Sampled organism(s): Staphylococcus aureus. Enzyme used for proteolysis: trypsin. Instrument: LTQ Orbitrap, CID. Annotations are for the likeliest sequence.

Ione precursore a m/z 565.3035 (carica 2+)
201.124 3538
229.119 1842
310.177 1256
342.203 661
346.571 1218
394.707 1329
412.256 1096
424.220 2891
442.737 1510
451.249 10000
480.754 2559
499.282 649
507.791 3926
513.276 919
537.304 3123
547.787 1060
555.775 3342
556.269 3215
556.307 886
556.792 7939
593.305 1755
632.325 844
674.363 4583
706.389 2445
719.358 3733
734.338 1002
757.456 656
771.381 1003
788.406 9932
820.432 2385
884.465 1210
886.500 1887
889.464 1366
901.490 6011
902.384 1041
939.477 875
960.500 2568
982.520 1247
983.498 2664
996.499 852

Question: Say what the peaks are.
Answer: 310.177 is y2 +YK, 424.220 is y3 +N, 537.304 is y4 +L, 674.363 is y5 +H, 788.406 is y6 +N, 394.707 is y6++, 901.490 is y7 +I, 451.249 is y7++, 507.791 is y8++ +I, 229.119 is b2 +DI, 342.203 is b3 +I, 593.305 is b5 +NH, 706.389 is b6 +L, 820.432 is b7 +N, 983.498 is b8 +Y, 771.381 is y6-NH3, 884.465 is y7-NH3, 442.737 is y7-NH3++, 499.282 is y8-NH3++, 201.124 is a2, 556.792 is parent-NH3++

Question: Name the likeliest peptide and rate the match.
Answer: {"DIINHLNYK": "99%"}

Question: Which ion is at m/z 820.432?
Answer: At m/z 820.432 the ion is b7, which denotes the first 7 residues (DIINHLN), charge 1+.

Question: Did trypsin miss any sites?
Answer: The peptide contains none.